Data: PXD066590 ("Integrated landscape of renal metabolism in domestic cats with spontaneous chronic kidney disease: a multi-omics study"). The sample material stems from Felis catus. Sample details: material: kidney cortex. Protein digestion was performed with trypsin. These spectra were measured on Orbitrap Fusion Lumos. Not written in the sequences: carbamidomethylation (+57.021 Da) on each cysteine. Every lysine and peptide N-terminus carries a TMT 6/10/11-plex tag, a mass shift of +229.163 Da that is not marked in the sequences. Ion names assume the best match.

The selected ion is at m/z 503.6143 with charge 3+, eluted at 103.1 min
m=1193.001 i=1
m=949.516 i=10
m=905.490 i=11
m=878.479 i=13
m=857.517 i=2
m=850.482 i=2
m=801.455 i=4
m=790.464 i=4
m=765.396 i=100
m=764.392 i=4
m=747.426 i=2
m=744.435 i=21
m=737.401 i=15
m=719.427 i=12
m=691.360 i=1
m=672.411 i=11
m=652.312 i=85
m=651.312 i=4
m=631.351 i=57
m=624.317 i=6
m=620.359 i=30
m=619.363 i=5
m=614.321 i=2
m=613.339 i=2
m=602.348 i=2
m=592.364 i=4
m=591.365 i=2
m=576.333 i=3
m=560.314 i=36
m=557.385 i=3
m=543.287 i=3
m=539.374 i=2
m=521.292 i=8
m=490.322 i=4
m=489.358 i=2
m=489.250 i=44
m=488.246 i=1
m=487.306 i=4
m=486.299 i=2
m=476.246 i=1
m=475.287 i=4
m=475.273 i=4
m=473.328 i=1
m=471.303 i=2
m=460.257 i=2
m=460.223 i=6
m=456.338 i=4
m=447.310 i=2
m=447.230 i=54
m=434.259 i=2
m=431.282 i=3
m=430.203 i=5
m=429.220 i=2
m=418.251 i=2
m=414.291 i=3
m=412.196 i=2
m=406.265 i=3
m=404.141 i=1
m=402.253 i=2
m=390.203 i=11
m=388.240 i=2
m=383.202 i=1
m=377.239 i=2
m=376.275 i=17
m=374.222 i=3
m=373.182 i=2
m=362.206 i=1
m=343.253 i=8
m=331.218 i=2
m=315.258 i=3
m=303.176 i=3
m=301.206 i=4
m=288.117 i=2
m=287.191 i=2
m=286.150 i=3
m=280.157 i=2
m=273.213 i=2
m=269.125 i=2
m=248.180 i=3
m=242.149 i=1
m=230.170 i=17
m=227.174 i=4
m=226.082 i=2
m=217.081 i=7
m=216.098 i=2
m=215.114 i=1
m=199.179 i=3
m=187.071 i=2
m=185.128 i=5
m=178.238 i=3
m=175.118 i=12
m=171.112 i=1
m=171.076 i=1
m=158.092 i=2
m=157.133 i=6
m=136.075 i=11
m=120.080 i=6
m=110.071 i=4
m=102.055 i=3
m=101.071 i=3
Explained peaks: 101.07 imm. Q, 136.08 imm. Y, 157.13 internal-IA-CO, 158.09 y1-NH3+, 171.11 internal-LG, 175.12 y1+, 185.13 internal-IA, 199.18 internal-LI-CO, 215.11 y4-H2O++, 216.10 internal-SQ, 227.17 internal-LI, 230.17 intact tag, 242.15 internal-ALG, 286.15 y2-NH3+, 287.19 b1+, 303.18 y2+, 373.18 y3-NH3+, 374.22 b2+, 429.22 y4-H2O+, 430.20 y4-NH3+, 447.23 y4+, 489.25 b3+, 543.29 y5-NH3+, 560.31 y5+, 613.34 y6-H2O+, 614.32 y6-NH3+, 624.32 a4+, 631.35 y6+, 652.31 b4+, 737.40 a5+, 744.44 y7+, 765.40 b5+, 850.48 a6+, 857.52 y8+, 878.48 b6+, 949.52 b7+
Peptide: GSDYLIALGSQR, 99%
Modified residues: only the fixed ones
Calculated monoisotopic mass: 1507.8197 Da
Matched intensity: 67%
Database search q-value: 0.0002
Protein match: Pyridoxal kinase (PDXK, A0ABI7XNQ4)
Taxon: Felis catus
Stretches of unproven order: G9-S10